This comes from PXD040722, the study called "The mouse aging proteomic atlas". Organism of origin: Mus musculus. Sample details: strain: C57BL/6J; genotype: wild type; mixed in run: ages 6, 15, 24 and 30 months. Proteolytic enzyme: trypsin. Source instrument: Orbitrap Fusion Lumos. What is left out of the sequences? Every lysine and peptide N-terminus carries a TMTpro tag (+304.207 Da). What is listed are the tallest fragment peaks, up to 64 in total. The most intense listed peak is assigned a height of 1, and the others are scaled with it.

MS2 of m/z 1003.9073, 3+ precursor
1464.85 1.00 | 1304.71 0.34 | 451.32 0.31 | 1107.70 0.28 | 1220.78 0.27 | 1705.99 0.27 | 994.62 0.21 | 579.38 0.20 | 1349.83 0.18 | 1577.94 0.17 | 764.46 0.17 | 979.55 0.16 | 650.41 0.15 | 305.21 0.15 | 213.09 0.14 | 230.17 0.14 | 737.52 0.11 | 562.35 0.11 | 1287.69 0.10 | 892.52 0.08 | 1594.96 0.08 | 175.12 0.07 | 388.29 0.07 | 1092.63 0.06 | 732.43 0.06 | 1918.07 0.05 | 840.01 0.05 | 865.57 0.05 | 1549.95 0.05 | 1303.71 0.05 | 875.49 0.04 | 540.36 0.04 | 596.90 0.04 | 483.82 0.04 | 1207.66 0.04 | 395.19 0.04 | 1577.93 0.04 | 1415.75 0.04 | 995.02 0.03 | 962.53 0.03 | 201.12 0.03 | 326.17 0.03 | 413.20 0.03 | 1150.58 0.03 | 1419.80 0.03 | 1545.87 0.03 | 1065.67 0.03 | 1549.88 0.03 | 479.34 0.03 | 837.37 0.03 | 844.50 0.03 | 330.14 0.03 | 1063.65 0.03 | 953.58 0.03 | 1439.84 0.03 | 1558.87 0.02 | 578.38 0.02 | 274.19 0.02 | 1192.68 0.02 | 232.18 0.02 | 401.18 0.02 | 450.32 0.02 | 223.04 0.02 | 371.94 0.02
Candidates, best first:
1. KQELIEDLQPDISQNAQK - 99%
Mods: only the fixed ones; Elemental formula: C113[13C]21H224N28[15N]6O42; Calculated monoisotopic mass: 3008.6964 Da; Precursor error: +1.2 ppm; Matched intensity: 81%; Cleavages seen: 17 of 17; Measured neutral mass: 3008.700 Da; Order not shown by the fragments: none
Fragment annotation: 201.12 = internal IS | 213.09 = internal PD | 305.21 = intact tag | 326.17 = internal PDI | 330.14 = internal SQN | 401.18 = internal SQNA | 413.20 = internal PDIS | 451.32 = y1 | 562.35 = y2-NH3 | 579.38 = y2 | 650.41 = y3 | 737.52 = b1 | 764.46 = y4 | 844.50 = b9-H2O++ | 865.57 = b2 | 875.49 = y5-NH3 | 892.52 = y5 | 962.53 = y6-NH3 | 979.55 = y6 | 994.62 = b3 | 1092.63 = y7 | 1107.70 = b4 | 1207.66 = y8 | 1220.78 = b5 | 1287.69 = y9-NH3 | 1304.71 = y9 | 1349.83 = b6 | 1415.75 = y10-NH3 | 1464.85 = b7 | 1545.87 = y11 | 1549.95 = a8 | 1577.94 = b8 | 1705.99 = b9 | 1918.07 = b11